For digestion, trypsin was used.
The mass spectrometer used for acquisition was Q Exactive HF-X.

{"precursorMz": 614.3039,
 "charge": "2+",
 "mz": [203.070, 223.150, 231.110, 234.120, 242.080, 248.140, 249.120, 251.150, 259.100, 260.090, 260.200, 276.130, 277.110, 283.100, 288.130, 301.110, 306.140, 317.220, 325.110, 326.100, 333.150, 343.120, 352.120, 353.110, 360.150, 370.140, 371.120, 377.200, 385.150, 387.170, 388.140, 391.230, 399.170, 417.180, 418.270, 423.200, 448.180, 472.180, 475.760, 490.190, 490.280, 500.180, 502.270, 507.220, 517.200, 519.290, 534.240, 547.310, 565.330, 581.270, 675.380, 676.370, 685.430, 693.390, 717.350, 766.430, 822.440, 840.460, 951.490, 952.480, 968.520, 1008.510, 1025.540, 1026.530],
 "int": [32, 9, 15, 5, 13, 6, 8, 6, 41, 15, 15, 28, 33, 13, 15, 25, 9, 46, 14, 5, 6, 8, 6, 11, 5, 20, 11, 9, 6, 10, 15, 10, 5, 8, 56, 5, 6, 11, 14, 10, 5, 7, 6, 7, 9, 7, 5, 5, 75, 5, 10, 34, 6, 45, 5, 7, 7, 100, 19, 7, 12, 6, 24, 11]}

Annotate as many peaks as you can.
b2 at 203.070 | b3-H2O at 242.080 | b3 at 260.090 | y2 at 260.200 | y3 at 317.220 | a4 at 360.150 | b4-H2O at 370.140 | b4-NH3 at 371.120 | b4 at 388.140 | y4 at 418.270 | internal FQF at 423.200 | internal DGQF at 448.180 | y8-H2O++ at 475.760 | b5-H2O at 517.200 | y5 at 565.330 | y6-H2O at 675.380 | y6-NH3 at 676.370 | y6 at 693.390 | y7-H2O at 822.440 | y7 at 840.460 | y8-NH3 at 951.490 | y8 at 968.520 | y9-NH3 at 1008.510 | y9 at 1025.540

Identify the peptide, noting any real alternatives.
SDGQFQFTGIK
Reliability: near certain, 99%

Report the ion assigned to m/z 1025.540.
The ion y9 gives the peak at m/z 1025.540; it corresponds to the last 9 residues (GQFQFTGIK), charge 1+.

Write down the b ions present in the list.
b2, b3 and b4.